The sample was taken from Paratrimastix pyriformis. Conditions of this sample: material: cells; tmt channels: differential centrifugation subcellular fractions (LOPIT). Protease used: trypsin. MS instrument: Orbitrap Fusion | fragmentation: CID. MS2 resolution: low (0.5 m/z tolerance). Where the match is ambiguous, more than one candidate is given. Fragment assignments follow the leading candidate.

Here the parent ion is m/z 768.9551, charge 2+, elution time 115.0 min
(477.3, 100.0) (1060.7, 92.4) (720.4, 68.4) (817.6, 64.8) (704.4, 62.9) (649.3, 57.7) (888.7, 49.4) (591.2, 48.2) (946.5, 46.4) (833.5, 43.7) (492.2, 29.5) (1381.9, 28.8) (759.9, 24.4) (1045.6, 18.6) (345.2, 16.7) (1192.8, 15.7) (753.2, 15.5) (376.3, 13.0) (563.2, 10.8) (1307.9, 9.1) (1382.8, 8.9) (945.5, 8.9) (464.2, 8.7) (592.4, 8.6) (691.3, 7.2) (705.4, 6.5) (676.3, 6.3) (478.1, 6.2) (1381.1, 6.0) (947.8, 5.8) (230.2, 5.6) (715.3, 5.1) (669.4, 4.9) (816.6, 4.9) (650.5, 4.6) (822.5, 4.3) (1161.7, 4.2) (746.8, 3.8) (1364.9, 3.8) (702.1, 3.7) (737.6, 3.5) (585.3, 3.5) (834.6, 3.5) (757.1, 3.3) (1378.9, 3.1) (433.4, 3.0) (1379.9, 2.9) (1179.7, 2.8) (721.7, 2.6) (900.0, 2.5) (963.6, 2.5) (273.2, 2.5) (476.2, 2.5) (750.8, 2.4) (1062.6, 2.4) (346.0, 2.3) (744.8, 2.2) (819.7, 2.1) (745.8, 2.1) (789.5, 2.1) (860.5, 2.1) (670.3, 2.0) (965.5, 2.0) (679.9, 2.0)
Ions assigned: 376.3 y1+; 477.3 y2+; 592.4 y3+; 649.3 y4+; 720.4 y5+; 833.5 y6+; 946.5 y7+; 1045.6 y8+; 1192.8 y9+; 345.2 b1+; 492.2 b2+; 591.2 b3+; 704.4 b4+; 817.6 b5+; 888.7 b6+; 945.5 b7+; 1060.7 b8+; 1161.7 b9+; 816.6 y6-NH3+; 464.2 a2+; 563.2 a3+; 789.5 a5+; 860.5 a6+; 759.9 precursor-H2O++; 478.1 y2+ iso1; 650.5 y4+ iso1; 705.4 b4+ iso1; 834.6 y6+ iso1
Plausible peptides:
  (+229.16)-DFVLLAGDTK(+229.16) - secure
PTMs: a TMT 6/10/11-plex tag on the N-terminus and a TMT 6/10/11-plex tag on K10; Elemental formula: C65[13C]8H119N13[15N]2O20; Monoisotopic mass: 1535.8965 Da; Precursor error: -0.5 ppm; Matched intensity: 83%; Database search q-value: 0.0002; From protein: Proteasome subunit beta (PAPYR_10881, A0ABQ8UAQ3); Residues: 11-20; Organism: Paratrimastix pyriformis; Stretches of unproven order: none